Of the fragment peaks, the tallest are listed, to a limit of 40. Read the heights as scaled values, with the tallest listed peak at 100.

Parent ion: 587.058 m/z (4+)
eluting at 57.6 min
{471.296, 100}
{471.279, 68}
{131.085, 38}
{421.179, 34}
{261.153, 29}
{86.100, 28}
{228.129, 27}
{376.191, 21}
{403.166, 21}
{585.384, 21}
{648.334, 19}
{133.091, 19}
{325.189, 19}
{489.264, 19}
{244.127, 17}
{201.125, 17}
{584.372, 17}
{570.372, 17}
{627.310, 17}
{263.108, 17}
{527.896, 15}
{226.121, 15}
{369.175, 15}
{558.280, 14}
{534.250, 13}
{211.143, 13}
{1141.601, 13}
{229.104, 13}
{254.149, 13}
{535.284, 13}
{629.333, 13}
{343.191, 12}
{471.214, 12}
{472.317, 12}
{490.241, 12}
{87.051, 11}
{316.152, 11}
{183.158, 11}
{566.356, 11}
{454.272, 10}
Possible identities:
  SAFDLIINATSASLNNELPLNK (very likely)
Modified residues: none | Share of listed intensity explained: 37% | Backbone bonds with an ion: 6 of 21
Marked peaks:
{471.296, 100} y(4)
{471.279, 68} none
{131.085, 38} none
{421.179, 34} b(4)
{261.153, 29} y(2)
{86.100, 28} none
{228.129, 27} none
{376.191, 21} none
{403.166, 21} b(4)-18
{585.384, 21} none
{648.334, 19} none
{133.091, 19} none
{325.189, 19} none
{489.264, 19} internal FDLI
{244.127, 17} y(2)-17
{201.125, 17} none
{584.372, 17} y(5)
{570.372, 17} none
{627.310, 17} none
{263.108, 17} none
{527.896, 15} none
{226.121, 15} none
{369.175, 15} none
{558.280, 14} none
{534.250, 13} b(5)
{211.143, 13} none
{1141.601, 13} y(10)
{229.104, 13} none
{254.149, 13} none
{535.284, 13} none
{629.333, 13} b(6)-18
{343.191, 12} none
{471.214, 12} internal LNNE
{472.317, 12} none
{490.241, 12} none
{87.051, 11} none
{316.152, 11} none
{183.158, 11} none
{566.356, 11} none
{454.272, 10} y(4)-17

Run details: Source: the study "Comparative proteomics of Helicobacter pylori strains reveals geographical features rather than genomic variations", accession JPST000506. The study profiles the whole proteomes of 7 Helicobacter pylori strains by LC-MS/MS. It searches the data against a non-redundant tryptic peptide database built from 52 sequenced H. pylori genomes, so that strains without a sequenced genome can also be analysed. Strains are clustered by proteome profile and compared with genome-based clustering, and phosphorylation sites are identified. Conditions of this sample: organism: Helicobacter pylori. Proteins were digested with trypsin.